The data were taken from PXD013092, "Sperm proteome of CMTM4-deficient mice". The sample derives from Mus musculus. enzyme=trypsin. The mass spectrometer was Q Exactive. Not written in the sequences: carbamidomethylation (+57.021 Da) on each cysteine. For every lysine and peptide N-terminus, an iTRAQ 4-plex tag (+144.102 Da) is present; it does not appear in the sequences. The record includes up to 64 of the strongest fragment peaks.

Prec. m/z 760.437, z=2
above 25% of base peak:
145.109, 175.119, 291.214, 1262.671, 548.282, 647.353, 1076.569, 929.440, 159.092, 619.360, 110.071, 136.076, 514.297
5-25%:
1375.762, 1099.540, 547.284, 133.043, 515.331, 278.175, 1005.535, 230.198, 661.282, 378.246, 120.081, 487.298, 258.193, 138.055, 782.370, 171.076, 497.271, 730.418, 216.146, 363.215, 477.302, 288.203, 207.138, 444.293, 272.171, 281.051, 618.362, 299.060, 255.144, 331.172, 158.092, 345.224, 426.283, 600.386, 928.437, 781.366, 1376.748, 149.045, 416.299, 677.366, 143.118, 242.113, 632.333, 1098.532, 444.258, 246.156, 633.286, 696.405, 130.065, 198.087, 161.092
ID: ISVASQIYPLER
Match probability: 99%
Molecular formula: C66[13C]3H114N17[15N]O20; Monoisotopic mass: 1518.8528 Da; Intensity explained: 38%; Protein match: RIKEN cDNA A930007A09 gene (A930007A09Rik, A0A668KM50); Location: 240-251
Peak assignments:
175.12	y1
514.30	y4
677.37	y5
1005.54	y8
1076.57	y9
1262.67	y11
258.19	b1
345.22	b2
444.29	b3
515.33	b4
730.42	b6
158.09	y1-NH3
497.27	y4-NH3
426.28	b3-H2O
230.20	a1
416.30	a3
136.08	immonium Y
145.11	intact tag